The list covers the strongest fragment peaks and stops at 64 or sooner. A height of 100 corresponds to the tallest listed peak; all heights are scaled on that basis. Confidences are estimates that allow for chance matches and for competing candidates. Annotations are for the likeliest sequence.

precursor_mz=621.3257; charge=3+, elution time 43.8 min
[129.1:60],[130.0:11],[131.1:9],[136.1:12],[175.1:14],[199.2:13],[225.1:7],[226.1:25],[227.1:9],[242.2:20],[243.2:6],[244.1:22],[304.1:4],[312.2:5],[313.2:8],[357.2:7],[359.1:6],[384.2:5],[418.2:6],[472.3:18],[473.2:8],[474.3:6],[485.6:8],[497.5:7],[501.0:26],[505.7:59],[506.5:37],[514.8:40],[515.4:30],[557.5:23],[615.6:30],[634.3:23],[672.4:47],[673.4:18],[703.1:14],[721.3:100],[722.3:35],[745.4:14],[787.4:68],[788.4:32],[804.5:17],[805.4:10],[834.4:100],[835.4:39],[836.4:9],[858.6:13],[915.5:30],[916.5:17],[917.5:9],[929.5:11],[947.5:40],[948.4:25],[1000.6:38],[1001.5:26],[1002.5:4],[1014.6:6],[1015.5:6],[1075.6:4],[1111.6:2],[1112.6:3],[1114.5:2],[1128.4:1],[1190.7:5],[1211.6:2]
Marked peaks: a1 at 129.1; b2(2+) at 136.1; y1 at 175.1; a2 at 242.2; y2 at 304.1; b3 at 357.2; y3 at 418.2; b4 at 472.3; b4 13C at 473.2; b9(2+) at 514.8; precursor-H2O(3+) at 615.6; y5 at 634.3; b6 at 672.4; b6 13C at 673.4; y6 at 721.3; y6 13C at 722.3; b7 at 787.4; b7 13C at 788.4; y7 at 834.4; y7 13C at 835.4; b8 at 915.5; b8 13C at 916.5; y8-H2O at 929.5; y8 at 947.5; y8 13C at 948.4; y9 at 1075.6; y10 at 1190.7
ID: RLSDTVDKLLSESNER [98%]
Modifications: none
Chemical formula: C76H132N24O30
Error: +0.6 ppm
Explained intensity: 62%
From protein: Liprin-alpha 1 (Ppfia1, B8QI33)
Position in protein: 470-485
Organism: Mus musculus

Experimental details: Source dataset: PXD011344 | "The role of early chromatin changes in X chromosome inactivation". Origin (species): Mus musculus. Conditions of this sample: strain: TX1072 female embryonic stem cell line or derived clone; material: embryonic stem cell nuclear extract; extract: anti-FLAG immunoprecipitation, on-bead digest. Proteolysis: trypsin. Instrument: Orbitrap Fusion; fragmentation: HCD. Fragments were measured at unit resolution, so match them within 0.5 m/z.